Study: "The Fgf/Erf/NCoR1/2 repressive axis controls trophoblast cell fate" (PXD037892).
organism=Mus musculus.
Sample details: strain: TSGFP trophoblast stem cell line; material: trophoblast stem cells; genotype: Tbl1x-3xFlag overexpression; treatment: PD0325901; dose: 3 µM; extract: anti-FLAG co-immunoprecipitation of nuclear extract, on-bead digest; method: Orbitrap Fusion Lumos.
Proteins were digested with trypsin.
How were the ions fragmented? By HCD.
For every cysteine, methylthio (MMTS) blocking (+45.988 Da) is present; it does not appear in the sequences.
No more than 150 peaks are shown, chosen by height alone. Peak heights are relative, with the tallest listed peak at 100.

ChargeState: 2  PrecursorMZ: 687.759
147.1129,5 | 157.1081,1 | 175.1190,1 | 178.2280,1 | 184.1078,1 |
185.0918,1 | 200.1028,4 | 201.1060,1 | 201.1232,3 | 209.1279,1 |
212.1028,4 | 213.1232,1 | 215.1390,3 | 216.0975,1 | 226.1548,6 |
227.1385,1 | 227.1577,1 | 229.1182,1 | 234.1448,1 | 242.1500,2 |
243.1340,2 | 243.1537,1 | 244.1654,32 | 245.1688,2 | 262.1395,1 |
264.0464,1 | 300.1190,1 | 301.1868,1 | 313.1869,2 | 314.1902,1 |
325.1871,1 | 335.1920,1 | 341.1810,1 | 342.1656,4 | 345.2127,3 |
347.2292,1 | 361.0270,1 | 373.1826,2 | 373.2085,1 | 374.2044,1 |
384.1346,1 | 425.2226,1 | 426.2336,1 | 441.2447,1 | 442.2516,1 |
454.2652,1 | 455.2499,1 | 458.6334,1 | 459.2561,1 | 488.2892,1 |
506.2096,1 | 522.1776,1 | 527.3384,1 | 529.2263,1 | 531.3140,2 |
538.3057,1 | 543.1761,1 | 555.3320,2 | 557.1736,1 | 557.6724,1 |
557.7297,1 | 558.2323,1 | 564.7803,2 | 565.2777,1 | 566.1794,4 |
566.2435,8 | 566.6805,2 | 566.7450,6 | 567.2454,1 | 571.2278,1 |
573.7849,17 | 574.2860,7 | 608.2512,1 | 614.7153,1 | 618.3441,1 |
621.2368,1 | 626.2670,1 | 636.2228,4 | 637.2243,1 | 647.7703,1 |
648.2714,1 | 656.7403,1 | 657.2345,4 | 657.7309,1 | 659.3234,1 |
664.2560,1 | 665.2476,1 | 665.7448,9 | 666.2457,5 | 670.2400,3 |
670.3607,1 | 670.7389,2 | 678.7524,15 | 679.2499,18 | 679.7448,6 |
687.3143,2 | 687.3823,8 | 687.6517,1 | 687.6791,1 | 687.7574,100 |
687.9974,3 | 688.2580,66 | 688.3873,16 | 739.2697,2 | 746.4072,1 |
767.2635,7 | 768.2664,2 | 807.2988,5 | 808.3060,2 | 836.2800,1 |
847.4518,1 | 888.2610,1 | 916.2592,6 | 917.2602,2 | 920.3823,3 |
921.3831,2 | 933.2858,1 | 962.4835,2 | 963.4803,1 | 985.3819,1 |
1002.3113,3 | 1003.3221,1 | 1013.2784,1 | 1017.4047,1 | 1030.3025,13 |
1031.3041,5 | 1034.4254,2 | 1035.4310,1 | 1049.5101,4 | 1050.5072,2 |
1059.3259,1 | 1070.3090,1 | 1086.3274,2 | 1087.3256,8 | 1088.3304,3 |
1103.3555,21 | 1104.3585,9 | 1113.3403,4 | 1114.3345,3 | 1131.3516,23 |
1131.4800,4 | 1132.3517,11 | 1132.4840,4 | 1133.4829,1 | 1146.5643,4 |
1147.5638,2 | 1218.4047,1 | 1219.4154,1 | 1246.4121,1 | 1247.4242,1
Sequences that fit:
  RSECNMCNTPK (99%)
Calculated mass: 1373.5019 Da
Matched intensity: 62%
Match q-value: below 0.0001
Measured neutral mass: 1373.503 Da
Order taken from the database: S2-E3
Peak annotations: p++ = 687.7574, p++ 13C = 688.2580, y2+ = 244.1654, b9+ = 1131.3516, a9+ = 1103.3555, p-NH3++ = 679.2499, p-H2O++ = 678.7524, b8+ = 1030.3025, b9+ 13C = 1132.3517, a9+ 13C = 1104.3585, b6+ = 767.2635, b7+ = 916.2592, y2-H2O+ = 226.1548, b8+ 13C = 1031.3041, y1+ = 147.1129, b5+ = 636.2228, b9-H2O+ = 1113.3403, b9++ = 566.1794, y3+ = 345.2127, b9-H2O+ 13C = 1114.3345, a8+ = 1002.3113, y2+ 13C = 245.1688, b7+ 13C = 917.2602, b6+ 13C = 768.2664, b3+ = 373.1826, a6+ = 739.2697, b9++ 13C = 566.6805, a8+ 13C = 1003.3221, int CN = 264.0464, y4-H2O+ = 441.2447, a7+ = 888.2610, b8-NH3+ = 1013.2784, b9-H2O++ = 557.1736, b5+ 13C = 637.2243, b9-H2O++ 13C = 557.6724, y10+ = 1218.4047, y4+ = 459.2561, y2-NH3+ = 227.1385, y2-H2O+ 13C = 227.1577, int NT = 216.0975, y5+ = 608.2512, b4+ = 522.1776, b7++ = 458.6334, y10+ 13C = 1219.4154, b6++ = 384.1346